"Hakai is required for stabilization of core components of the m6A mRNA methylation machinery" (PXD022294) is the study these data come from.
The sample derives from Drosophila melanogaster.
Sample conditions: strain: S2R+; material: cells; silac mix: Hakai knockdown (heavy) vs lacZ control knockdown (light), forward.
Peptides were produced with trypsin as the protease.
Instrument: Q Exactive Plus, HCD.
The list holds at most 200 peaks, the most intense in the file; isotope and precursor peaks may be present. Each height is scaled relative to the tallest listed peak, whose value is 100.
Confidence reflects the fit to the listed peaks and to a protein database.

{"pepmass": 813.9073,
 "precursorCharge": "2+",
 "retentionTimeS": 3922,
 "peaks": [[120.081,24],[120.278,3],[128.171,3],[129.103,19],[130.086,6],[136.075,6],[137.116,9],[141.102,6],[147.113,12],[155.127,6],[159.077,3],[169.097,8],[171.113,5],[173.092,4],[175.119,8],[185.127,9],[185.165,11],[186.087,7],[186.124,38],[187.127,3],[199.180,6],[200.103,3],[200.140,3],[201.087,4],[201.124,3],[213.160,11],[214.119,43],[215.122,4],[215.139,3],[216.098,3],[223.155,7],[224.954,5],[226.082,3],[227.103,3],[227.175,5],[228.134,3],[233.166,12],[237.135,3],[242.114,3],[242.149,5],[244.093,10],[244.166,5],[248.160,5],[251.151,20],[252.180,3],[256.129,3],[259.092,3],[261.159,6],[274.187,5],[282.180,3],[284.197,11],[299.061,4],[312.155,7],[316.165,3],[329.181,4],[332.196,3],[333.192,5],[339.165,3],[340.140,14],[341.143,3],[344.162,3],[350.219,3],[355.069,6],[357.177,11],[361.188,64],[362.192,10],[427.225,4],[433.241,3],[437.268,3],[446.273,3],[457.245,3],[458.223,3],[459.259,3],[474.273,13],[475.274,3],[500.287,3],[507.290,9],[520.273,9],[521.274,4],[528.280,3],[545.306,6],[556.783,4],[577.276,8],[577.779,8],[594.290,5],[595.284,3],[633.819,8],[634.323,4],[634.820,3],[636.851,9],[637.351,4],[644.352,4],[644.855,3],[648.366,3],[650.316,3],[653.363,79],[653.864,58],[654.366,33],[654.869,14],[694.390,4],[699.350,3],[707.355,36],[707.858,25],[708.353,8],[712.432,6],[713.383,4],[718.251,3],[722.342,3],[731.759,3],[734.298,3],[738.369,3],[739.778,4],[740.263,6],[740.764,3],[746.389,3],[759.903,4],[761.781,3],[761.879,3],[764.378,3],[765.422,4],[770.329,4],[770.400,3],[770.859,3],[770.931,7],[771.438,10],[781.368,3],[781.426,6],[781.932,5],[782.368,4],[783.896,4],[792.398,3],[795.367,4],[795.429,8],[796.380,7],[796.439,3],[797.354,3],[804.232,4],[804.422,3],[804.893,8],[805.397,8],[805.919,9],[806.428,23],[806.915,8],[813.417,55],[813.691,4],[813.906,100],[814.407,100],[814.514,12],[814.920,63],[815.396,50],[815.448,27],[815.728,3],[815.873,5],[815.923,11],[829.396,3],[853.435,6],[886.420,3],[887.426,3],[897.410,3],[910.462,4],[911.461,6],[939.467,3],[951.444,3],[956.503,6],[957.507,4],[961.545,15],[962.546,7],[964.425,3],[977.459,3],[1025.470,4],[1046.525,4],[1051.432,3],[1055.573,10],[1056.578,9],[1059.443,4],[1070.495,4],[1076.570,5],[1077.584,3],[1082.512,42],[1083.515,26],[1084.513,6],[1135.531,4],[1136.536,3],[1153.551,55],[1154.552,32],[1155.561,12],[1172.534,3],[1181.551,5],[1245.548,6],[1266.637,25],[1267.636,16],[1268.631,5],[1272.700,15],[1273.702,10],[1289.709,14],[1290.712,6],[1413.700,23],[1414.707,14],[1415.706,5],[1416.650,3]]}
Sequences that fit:
1. NVFIAGDDFKSGQTK: highly likely
Explained intensity: 47%
Bonds covered: 11 of 14
Taxon: Drosophila melanogaster
Measured neutral mass: 1625.800 Da
Stretches of unproven order: N1-V2, G6-D7, G12-Q13
Annotation: 147.11 [y1+], 248.16 [y2+], 433.24 [y4+], 520.27 [y5+], 648.37 [y6+], 795.43 [y7+], 910.46 [y8+], 1082.51 [y10+], 1153.55 [y11+], 577.28 [y11++], 1266.64 [y12+], 633.82 [y12++], 1413.70 [y13+], 707.36 [y13++], 214.12 [b2+], 361.19 [b3+], 474.27 [b4+], 545.31 [b5+], 129.10 [y1-H2O+], 130.09 [y1-NH3+], 1135.53 [y11-H2O+], 344.16 [b3-NH3+], 457.25 [b4-NH3+], 528.28 [b5-NH3+], 699.35 [b7-H2O+], 186.12 [a2+], 333.19 [a3+], 446.27 [a4+], 813.91 [parent++], 185.13 [internal IA], 186.09 [internal GQ], 233.17 [internal FI-CO], 242.15 [internal IAG], 244.09 [internal AGD], 261.16 [internal FI], 332.20 [internal FIA], 357.18 [internal IAGD], 120.08 [immonium F], 187.13 [a2+ isotope], 215.12 [b2+ isotope], 362.19 [b3+ isotope], 475.27 [b4+ isotope], 521.27 [y5+ isotope], 577.78 [y11++ isotope], 634.32 [y12++ isotope], 634.82 [y12++ 2nd isotope], 707.86 [y13++ isotope], 708.35 [y13++ 2nd isotope], 796.44 [y7+ isotope], 814.41 [parent++ isotope], 1083.52 [y10+ isotope], 1084.51 [y10+ 2nd isotope], 1136.54 [y11-H2O+ isotope], 1154.55 [y11+ isotope], 1155.56 [y11+ 2nd isotope], 1267.64 [y12+ isotope], 1268.63 [y12+ 2nd isotope], 1414.71 [y13+ isotope], 1415.71 [y13+ 2nd isotope]